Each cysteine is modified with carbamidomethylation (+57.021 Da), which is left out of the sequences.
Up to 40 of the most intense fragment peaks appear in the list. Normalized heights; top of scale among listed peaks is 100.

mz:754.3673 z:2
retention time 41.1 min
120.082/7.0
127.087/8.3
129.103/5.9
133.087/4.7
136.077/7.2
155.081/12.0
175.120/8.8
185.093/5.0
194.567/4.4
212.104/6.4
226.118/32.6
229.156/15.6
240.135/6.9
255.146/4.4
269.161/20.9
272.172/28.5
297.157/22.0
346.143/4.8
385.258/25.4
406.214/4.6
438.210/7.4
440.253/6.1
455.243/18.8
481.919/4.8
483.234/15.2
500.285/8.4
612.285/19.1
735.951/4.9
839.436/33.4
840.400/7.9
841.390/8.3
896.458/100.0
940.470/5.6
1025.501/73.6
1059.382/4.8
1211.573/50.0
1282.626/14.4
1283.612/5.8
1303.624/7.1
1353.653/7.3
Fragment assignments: 175.120 y1 +R; 272.172 y2 +P; 385.258 y3 +L; 500.285 y4 +D; 839.436 y7 +PNQ; 896.458 y8 +G; 1025.501 y9 +E; 1211.573 y10 +W; 1282.626 y11 +A; 1353.653 y12 +A; 155.081 b2 +GP; 226.118 b3 +A; 297.157 b4 +A; 483.234 b5 +W; 612.285 b6 +E; 255.146 y2-NH3; 127.087 a2; 269.161 a4; 455.243 a5; 212.104 internal-PN; 240.135 internal-PAA
Top hit: GPAAWEGPNQDLPR [99%]
Mods: none
Formula: C66H98N20O21
Intensity explained: 81%
Bonds covered: 10 of 13
Precursor neutral mass: 1506.720 Da
Order taken from the database: G1-P2, P8-Q10

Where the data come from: Organism: Homo sapiens. Fragmentation was carried out by HCD.